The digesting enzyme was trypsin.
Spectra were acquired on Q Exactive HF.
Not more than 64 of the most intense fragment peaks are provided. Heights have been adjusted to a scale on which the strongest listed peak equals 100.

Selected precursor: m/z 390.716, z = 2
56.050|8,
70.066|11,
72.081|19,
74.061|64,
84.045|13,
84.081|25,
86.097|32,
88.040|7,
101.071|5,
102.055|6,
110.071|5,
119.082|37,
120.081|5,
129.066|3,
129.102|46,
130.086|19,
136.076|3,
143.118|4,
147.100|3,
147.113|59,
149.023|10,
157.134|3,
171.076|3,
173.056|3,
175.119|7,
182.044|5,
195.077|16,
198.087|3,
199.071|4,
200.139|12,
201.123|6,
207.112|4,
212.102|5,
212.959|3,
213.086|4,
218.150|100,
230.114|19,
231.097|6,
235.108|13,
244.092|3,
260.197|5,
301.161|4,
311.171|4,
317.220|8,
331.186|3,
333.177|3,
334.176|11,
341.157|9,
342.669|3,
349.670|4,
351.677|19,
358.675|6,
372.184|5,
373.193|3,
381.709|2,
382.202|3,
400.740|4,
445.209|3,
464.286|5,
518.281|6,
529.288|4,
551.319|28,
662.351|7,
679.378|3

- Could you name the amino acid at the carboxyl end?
  Lysine [K].

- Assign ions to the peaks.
  72.081 → immonium V
74.061 → a1
84.045 → immonium Q-NH3
84.081 → immonium K-NH3
101.071 → immonium Q
120.081 → immonium F
129.102 → y1-H2O
130.086 → y1-NH3
147.113 → y1
200.139 → y2-H2O
201.123 → y2-NH3
207.112 → SF-CO internal
212.102 → b2-H2O
213.086 → b2-NH3
218.150 → y2
230.114 → b2
235.108 → SF internal
317.220 → y3
331.186 → y6-H2O²⁺
334.176 → SFV internal
381.709 → prec-H2O²⁺
382.202 → prec-NH3²⁺
464.286 → y4
551.319 → y5
662.351 → y6-NH3
679.378 → y6

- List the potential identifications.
  * TQSFVAK | 0.99

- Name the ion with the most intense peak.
  m/z 218.150 represents y2, namely the last 2 residues (AK), charge 1+.